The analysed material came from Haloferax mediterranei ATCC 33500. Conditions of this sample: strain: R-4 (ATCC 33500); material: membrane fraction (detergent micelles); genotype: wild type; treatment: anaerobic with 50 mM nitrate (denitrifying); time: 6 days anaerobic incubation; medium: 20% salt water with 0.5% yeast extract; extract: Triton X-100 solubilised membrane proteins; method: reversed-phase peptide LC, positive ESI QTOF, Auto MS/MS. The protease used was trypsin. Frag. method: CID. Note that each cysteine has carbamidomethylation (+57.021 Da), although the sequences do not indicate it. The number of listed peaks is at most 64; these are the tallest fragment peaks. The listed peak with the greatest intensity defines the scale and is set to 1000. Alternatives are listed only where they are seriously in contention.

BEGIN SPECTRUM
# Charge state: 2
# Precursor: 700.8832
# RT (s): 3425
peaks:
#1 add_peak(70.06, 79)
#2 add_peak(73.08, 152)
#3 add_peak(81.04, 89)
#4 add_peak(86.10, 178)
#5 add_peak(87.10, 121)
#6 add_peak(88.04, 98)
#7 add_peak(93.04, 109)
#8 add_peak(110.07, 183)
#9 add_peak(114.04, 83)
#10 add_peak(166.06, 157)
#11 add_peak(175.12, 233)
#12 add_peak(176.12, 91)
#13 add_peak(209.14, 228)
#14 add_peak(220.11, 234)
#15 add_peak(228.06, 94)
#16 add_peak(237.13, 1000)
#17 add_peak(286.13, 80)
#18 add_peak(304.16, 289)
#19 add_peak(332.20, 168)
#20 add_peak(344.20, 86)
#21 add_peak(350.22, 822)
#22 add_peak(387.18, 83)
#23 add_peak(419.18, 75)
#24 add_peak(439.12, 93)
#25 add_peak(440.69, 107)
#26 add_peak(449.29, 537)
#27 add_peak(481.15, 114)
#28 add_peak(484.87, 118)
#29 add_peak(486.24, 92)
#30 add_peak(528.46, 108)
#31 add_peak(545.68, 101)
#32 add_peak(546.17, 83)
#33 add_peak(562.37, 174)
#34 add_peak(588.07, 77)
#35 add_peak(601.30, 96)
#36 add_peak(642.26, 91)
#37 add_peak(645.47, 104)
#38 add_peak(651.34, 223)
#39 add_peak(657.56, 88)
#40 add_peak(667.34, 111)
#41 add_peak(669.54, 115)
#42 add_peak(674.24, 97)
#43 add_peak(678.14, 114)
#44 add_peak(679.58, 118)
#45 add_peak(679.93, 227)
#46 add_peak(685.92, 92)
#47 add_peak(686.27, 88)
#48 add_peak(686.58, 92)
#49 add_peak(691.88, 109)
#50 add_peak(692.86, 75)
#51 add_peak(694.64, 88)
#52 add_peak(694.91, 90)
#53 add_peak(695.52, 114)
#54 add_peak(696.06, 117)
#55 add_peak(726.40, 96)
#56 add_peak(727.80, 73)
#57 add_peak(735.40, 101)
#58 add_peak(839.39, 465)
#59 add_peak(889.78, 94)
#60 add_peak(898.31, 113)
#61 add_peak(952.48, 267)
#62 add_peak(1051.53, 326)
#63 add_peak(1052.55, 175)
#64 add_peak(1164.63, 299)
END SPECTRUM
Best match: VHLVLGDEYTVR
Probability correct: 0.99
Mods: none; Chemical formula: C63H101N17O19; Theoretical neutral mass: 1399.7460 Da; Precursor mass error: +4.2 ppm; Explained intensity: 49%; Backbone bonds with an ion: 7 of 11; Species: Haloferax mediterranei; Neutral mass: 1399.752 Da
Matched peaks: imm. L/I = 86.10 | imm. D = 88.04 | imm. H = 110.07 | y1+ = 175.12 | b2+ = 237.13 | b3-H2O+ = 332.20 | b3+ = 350.22 | b4+ = 449.29 | b5+ = 562.37 | y11++ = 651.34 | y5+ = 667.34 | precursor-H2O++ = 691.88 | y7+ = 839.39 | y8+ = 952.48 | y9+ = 1051.53 | y10+ = 1164.63